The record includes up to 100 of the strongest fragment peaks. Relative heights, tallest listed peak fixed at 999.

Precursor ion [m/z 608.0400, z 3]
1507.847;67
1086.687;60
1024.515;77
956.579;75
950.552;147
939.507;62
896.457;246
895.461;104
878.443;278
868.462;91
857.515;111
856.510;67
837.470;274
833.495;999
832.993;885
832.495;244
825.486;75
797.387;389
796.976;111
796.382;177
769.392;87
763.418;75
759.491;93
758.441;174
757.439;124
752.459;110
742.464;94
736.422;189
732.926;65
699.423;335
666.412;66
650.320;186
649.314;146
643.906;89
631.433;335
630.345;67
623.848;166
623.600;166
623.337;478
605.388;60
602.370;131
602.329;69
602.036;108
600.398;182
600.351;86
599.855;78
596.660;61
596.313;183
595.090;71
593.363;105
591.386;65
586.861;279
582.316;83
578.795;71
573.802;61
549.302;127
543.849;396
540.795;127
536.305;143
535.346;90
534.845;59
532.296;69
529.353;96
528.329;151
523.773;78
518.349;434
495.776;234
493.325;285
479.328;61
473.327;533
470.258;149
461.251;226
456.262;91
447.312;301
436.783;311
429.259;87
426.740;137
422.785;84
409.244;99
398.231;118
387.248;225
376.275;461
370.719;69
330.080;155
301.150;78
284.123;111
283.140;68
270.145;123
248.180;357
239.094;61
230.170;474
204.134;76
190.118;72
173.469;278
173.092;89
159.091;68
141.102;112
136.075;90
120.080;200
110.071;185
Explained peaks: 376.275 (y1), 536.305 (y2), 623.337 (y3), 736.422 (y4), 837.470 (y5), 950.552 (y6), 387.248 (b3^2), 436.783 (b4^2), 493.325 (b5^2), 1086.687 (b6), 543.849 (b6^2), 643.906 (b8^2), 534.845 (b6-H2O^2), 591.386 (b7-H2O^2), 602.036 (prec-H2O^3), 230.170 (tag ion), 602.370 (prec-H2O^3 isotope)
Hits: {"(tmt)-GK(tmt)EVLTISC(cam)K(tmt)": 0.99}
Mods: a TMT 6/10/11-plex tag on the N-terminus, a TMT 6/10/11-plex tag on K2, carbamidomethylation on C9 and a TMT 6/10/11-plex tag on K10 | Chemical formula: C72[13C]12H147N16[15N]3O22S | Explained intensity: 23% | Bonds covered: 7 of 9 | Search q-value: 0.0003 | Measured neutral mass: 1821.098 Da | Stretches of unproven order: G1-E3

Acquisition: Sample source (organism): Thermochaetoides thermophila. Experimental condition: strain: CGMCC 3.17990; material: mycelium; medium: CCM medium; time: 3 days growth; temperature: 30, 50 and 55 °C mixed in one TMT set; fraction: 1. Cleaved with trypsin. For these measurements the instrument was Q Exactive Plus and fragmentation was done by HCD.